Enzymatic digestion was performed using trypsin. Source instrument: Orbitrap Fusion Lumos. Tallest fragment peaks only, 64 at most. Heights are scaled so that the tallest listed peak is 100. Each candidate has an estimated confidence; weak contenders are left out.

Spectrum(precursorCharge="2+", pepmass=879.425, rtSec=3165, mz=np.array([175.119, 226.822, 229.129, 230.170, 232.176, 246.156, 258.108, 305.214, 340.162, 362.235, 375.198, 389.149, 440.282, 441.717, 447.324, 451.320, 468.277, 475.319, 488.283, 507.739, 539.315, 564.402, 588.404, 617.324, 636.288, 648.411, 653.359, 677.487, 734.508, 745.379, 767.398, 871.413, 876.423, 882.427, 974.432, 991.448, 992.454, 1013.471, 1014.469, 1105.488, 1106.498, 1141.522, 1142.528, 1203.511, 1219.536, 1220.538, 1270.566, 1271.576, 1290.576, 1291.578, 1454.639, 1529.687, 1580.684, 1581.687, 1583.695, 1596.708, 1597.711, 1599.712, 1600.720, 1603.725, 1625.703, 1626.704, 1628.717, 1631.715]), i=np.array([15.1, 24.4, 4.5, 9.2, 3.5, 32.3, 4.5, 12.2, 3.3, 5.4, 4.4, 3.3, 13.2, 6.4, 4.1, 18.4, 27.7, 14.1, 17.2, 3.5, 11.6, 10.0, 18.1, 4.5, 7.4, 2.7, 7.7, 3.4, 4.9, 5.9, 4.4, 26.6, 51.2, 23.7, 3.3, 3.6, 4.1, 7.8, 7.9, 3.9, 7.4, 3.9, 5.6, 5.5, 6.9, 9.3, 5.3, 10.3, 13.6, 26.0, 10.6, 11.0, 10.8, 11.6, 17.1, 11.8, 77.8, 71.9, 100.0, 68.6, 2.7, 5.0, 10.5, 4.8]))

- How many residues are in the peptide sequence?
  Peptide length = 12 residues.

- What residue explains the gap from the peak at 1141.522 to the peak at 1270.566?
  Observed difference: 129.044. Matching residue: glutamate (E). Residue mass: 129.043.

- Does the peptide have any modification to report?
  Yes: a TMTpro tag on the N-terminus.

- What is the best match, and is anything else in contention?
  {"(tmtpro)-YANNDMQELEAR": 0.99}

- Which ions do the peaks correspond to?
  175.119 is y1, 229.129 is y2-NH3, 246.156 is y2, 305.214 is tag ion, 375.198 is y3, 389.149 is int. MQE, 440.282 is a1, 468.277 is b1, 488.283 is y4, 539.315 is b2, 617.324 is y5, 653.359 is b3, 745.379 is y6, 767.398 is b4, 876.423 is y7, 882.427 is b5, 974.432 is y8-NH3, 991.448 is y8, 992.454 is y8 isotope, 1013.471 is b6, 1014.469 is b6 isotope, 1105.488 is y9, 1141.522 is b7, 1142.528 is b7 isotope, 1219.536 is y10, 1220.538 is y10 isotope, 1270.566 is b8, 1290.576 is y11

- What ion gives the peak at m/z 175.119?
  The annotation at m/z 175.119 is y1, which stands for the last residue (R), charge 1+.

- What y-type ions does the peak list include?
  y1, y2, y3, y4, y5, y6, y7, y8, y9, y10 and y11.

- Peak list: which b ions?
  b1, b2, b3, b4, b5, b6, b7 and b8.

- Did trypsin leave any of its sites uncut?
  The peptide contains none.